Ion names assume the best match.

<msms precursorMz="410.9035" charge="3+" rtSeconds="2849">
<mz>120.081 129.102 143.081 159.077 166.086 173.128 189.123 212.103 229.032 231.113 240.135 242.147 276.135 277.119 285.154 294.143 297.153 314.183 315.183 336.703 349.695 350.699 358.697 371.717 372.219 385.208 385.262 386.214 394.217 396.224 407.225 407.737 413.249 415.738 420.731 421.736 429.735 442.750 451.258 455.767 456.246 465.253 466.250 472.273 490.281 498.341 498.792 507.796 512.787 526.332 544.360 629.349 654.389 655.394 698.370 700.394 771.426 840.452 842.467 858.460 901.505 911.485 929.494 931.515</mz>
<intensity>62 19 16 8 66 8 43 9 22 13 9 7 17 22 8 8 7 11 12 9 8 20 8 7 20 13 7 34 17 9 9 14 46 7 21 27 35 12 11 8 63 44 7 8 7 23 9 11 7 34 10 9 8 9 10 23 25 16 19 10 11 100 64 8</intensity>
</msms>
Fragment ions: y2 189.12, b5 629.35, b5++ 315.18, b6 700.39, b6++ 350.70, b7 771.43, b7++ 386.21, b8 842.47, b8++ 421.74, b9 929.49, b9++ 465.25, b9-H2O 911.49, b9-H2O++ 456.25, b10-H2O++ 512.79, a9 901.51, int. AAAA 285.15
Ranked matches:
- KRLC(+57.02)AAAASILG: 99%
PTMs: carbamidomethylation on C4
Chemical formula: C52H95N17O15S
Calculated monoisotopic mass: 1229.6914 Da
Explained intensity: 41%
Bond coverage: 6 of 11
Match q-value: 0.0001
Observed mass: 1229.689 Da
Stretches of unproven order: K1-A5, L11-G12

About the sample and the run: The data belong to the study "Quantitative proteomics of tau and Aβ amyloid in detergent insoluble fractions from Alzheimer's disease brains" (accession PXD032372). The sample was sourced from Homo sapiens. The sample: material: frontal cortex; clinical group: Alzheimer's disease. Proteins were digested with Lys-N. How were the spectra acquired? On Orbitrap Eclipse, using HCD.